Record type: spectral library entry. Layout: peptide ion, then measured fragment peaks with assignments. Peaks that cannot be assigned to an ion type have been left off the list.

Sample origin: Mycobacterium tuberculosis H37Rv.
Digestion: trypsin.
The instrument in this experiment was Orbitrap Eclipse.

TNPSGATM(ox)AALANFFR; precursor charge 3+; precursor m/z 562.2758
120.081 / 0.280 F immonium
129.066 / 0.170 internal GA
157.133 / 0.086 internal AL-CO
175.119 / 0.250 y1
185.128 / 0.083 internal AL
216.098 / 0.420 b2
305.161 / 0.067 y2-NH3
313.152 / 0.139 b3
322.188 / 0.076 y2
469.256 / 0.132 y3
583.300 / 0.451 y4
611.280 / 0.152 b7-H2O
654.338 / 0.957 y5
735.367 / 0.135 y14++
750.402 / 0.078 y6-NH3
758.312 / 0.064 b8-H2O
767.423 / 1.000 y6
776.330 / 0.109 b8
838.460 / 0.372 y7
847.365 / 0.109 b9
909.493 / 0.435 y8
918.402 / 0.086 b10
992.529 / 0.082 y9-CH4SO
1157.575 / 0.067 y10
Probability: 0.99